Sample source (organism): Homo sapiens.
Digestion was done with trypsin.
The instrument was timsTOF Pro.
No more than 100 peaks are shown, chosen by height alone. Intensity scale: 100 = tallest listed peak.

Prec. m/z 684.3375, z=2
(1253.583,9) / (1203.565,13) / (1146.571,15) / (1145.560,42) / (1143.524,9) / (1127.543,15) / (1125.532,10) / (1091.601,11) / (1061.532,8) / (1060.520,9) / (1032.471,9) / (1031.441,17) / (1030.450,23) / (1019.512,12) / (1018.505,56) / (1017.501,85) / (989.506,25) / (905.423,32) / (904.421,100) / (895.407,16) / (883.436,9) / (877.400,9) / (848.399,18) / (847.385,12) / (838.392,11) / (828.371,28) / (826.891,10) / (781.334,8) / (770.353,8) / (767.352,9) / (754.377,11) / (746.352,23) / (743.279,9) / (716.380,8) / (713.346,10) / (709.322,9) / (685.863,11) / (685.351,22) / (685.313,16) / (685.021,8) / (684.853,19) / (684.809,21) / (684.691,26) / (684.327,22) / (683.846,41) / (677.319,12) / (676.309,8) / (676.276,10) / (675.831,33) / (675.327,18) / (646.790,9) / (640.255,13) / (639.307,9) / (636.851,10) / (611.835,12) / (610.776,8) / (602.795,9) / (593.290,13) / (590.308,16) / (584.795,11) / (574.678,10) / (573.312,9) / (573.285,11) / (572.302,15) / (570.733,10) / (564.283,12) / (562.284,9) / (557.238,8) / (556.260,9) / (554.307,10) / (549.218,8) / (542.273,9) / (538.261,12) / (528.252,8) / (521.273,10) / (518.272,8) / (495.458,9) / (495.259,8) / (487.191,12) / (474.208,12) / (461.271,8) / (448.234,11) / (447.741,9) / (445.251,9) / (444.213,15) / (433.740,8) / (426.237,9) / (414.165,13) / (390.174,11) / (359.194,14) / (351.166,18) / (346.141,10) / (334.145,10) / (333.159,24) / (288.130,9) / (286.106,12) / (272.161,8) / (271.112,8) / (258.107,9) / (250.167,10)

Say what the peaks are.
351.166 y3 | 521.273 y5 | 572.302 b5 | 746.352 b6 | 847.385 b7 | 904.421 b8 | 1017.501 b9 | 1145.560 b10 | 573.285 b10 2+ | 334.145 y3-NH3 | 426.237 b4-H2O | 1127.543 b10-H2O | 564.283 b10-H2O 2+ | 593.290 b11-NH3 2+ | 989.506 a9 | 675.327 parent-H2O 2+ | 675.831 parent-NH3 2+ | 272.161 TGL internal | 905.423 b8 iso1 | 1018.505 b9 iso1 | 1019.512 b9 iso2 | 1146.571 b10 iso1

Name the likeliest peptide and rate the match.
KLSDQC[Propionamide]TGLQGF
Certainty: 99%